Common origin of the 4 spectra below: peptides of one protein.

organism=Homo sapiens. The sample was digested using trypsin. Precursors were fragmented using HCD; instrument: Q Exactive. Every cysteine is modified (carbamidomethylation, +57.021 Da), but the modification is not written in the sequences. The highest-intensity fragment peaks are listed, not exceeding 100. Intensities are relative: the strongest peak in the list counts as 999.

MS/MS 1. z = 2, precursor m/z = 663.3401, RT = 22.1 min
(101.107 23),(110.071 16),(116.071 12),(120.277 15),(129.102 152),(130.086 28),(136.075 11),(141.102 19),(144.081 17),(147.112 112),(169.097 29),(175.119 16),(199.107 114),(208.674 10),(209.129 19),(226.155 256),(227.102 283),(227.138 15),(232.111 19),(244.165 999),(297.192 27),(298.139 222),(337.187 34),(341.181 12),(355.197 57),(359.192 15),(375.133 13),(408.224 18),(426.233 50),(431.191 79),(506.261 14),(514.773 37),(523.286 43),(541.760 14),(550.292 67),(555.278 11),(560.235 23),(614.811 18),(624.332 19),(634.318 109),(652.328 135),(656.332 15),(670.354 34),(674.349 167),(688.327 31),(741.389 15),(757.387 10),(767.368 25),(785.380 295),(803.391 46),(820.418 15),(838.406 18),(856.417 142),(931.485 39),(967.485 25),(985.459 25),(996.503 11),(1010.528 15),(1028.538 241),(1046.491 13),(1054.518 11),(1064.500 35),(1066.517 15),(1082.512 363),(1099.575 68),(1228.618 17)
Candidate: PEAPKEPAFDPK 0.99
Ion assignments:
mz,ion
101.107,imm(K)
129.102,y1-H2O
130.086,y1-NH3
141.102,AP-CO internal
147.112,y1
169.097,AP internal
199.107,a2
226.155,y2-H2O
227.102,b2
227.138,y2-NH3
244.165,y2
297.192,APK internal
298.139,b3
337.187,PKE-H2O internal
341.181,y3-H2O
355.197,PKE internal
359.192,y3
426.233,EAPK internal
431.191,PAFD internal
506.261,y4
514.773,y9(2+)
523.286,b5
541.760,b10(2+)
550.292,y10(2+)
614.811,y11(2+)
624.332,a6
634.318,b6-H2O
652.328,b6
670.354,PKEPAF internal
674.349,y6
785.380,y7-H2O
803.391,y7
820.418,b8
931.485,y8
967.485,b9
1010.528,y9-H2O
1028.538,y9
1054.518,a10
1064.500,b10-H2O
1082.512,b10
1099.575,y10
1228.618,y11

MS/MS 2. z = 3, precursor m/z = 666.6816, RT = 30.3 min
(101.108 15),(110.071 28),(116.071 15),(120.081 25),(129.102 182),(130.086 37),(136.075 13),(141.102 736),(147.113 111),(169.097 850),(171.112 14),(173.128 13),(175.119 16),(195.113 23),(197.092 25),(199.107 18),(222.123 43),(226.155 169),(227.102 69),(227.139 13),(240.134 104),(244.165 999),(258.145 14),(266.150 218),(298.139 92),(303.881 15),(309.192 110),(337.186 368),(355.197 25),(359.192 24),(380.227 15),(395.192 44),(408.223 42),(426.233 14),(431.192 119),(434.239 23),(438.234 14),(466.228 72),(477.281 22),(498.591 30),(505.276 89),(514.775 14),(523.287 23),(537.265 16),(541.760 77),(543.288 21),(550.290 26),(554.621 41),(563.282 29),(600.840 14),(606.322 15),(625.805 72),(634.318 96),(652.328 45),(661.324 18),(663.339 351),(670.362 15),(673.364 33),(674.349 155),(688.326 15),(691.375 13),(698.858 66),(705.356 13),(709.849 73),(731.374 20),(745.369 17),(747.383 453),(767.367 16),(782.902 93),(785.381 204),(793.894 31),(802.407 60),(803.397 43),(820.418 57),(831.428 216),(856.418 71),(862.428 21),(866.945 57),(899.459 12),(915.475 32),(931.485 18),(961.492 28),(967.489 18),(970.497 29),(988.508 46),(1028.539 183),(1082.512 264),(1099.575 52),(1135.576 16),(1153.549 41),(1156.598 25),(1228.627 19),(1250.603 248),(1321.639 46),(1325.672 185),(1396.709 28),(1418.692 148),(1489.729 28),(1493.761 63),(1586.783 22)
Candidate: PAPAPAPAPEAPKEPAFDPK 0.99
Ion assignments:
mz,ion
101.108,imm(K)
120.081,imm(F)
129.102,y1-H2O
130.086,y1-NH3
141.102,a2
147.113,y1
169.097,b2
199.107,PE-CO internal
226.155,y2-H2O
227.102,PE internal
227.139,y2-NH3
240.134,APA internal
244.165,y2
258.145,KE internal
266.150,b3
298.139,APE internal
309.192,a4
337.186,b4
355.197,PKE internal
359.192,y3
395.192,PAPE internal
426.233,EAPK internal
431.192,PAFD internal
434.239,b5
466.228,PAPEA internal
477.281,a6
505.276,b6
514.775,y9(2+)
523.287,PEAPK internal
550.290,y10(2+)
563.282,PAPAPE internal
652.328,PEAPKE internal
663.339,y12(2+)
673.364,b8
674.349,y6
698.858,y13(2+)
747.383,y14(2+)
782.902,y15(2+)
785.381,y7-H2O
803.397,y7
831.428,y16(2+)
866.945,y17(2+)
899.459,b10
915.475,y18(2+)
931.485,y8
970.497,b11
1028.539,y9
1099.575,y10
1228.627,y11
1325.672,y12
1396.709,y13
1493.761,y14

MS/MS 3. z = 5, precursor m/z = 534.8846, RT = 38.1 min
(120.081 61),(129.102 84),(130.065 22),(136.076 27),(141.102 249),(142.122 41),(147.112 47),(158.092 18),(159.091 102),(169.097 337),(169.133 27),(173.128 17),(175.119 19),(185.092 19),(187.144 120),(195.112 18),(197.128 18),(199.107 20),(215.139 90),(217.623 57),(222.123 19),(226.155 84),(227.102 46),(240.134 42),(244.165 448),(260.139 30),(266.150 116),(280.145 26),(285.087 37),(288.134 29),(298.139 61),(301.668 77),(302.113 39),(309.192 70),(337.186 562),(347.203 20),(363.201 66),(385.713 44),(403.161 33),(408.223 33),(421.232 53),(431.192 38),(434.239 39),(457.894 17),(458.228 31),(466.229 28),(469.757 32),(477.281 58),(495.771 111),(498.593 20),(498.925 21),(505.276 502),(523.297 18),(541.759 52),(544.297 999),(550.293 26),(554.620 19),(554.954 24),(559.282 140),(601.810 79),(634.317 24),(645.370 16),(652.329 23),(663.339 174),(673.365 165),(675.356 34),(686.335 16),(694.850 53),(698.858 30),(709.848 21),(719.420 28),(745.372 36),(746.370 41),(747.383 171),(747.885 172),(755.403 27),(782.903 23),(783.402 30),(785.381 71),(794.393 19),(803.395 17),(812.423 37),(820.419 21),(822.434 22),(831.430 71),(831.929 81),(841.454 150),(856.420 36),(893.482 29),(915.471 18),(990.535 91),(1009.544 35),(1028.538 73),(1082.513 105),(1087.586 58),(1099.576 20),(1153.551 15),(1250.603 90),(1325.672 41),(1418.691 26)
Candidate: PAPAPAPAPAPAPAPAPEAPKEPAFDPK 0.99
Ion assignments:
mz,ion
120.081,imm(F)
129.102,y1-H2O
141.102,a2
147.112,y1
169.097,b2
199.107,PE-CO internal
226.155,y2-H2O
227.102,PE internal
240.134,APA internal
244.165,y2
266.150,b3
280.145,y5-H2O(2+)
298.139,APE internal
309.192,a4
337.186,b4
431.192,PAFD internal
434.239,b5
466.229,PAPEA internal
477.281,a6
498.593,y14(3+)
498.925,y14(3+) iso1
505.276,b6
550.293,y10(2+)
554.620,y16(3+)
554.954,y16(3+) iso1
559.282,y5-H2O
645.370,a8
652.329,PEAPKE internal
663.339,y12(2+)
673.365,b8
698.858,y13(2+)
747.383,y14(2+)
747.885,y14(2+) iso1
782.903,y15(2+)
783.402,y15(2+) iso1
785.381,y7-H2O
803.395,y7
831.430,y16(2+)
831.929,y16(2+) iso1
841.454,b10
915.471,y18(2+)
1009.544,b12
1028.538,y9
1099.576,y10
1325.672,y12

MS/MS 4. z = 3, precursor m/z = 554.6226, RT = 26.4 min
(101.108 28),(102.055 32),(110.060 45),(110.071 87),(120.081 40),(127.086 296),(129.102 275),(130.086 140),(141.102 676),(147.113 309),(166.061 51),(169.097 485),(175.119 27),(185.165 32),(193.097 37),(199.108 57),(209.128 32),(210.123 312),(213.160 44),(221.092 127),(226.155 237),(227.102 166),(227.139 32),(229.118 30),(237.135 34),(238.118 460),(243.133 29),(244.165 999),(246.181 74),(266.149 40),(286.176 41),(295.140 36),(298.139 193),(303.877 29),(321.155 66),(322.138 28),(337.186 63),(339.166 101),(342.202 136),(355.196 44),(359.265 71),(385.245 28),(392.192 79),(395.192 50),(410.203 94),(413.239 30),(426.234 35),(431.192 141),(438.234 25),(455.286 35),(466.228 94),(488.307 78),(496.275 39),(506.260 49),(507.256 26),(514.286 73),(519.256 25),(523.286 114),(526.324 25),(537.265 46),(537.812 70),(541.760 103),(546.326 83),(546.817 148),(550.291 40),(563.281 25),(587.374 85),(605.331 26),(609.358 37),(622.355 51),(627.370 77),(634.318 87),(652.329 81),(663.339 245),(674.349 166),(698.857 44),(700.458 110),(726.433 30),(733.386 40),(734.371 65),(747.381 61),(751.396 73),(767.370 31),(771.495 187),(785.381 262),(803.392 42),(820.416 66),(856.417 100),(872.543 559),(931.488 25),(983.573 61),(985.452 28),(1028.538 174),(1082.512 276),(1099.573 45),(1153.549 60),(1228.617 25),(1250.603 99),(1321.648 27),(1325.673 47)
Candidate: PAPAPEAPKEPAFDPK 0.99
Ion assignments:
mz,ion
101.108,imm(K)
102.055,imm(E)
120.081,imm(F)
129.102,y1-H2O
130.086,y1-NH3
141.102,a2
147.113,y1
169.097,b2
226.155,y2-H2O
227.139,y2-NH3
244.165,y2
266.149,b3
298.139,APE internal
337.186,b4
355.196,PKE internal
395.192,PAPE internal
426.234,EAPK internal
431.192,PAFD internal
466.228,PAPEA internal
506.260,y4
523.286,PEAPK internal
550.291,y10(2+)
563.281,b6
634.318,b7
652.329,b13(2+)
663.339,y12(2+)
674.349,y6
698.857,y13(2+)
747.381,y14(2+)
785.381,y7-H2O
803.392,y7
931.488,y8
1028.538,y9
1099.573,y10
1228.617,y11
1325.673,y12

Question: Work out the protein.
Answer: Myosin light chain 4 (MYL4, P12829).

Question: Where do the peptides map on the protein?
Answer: PAPAPAPAPAPAPAPAPEAPKEPAFDPK (15-42), PAPAPAPAPEAPKEPAFDPK (23-42), PAPAPEAPKEPAFDPK (27-42), PEAPKEPAFDPK (31-42).

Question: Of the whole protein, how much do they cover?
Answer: 14% of the protein: 28 of 197 residues.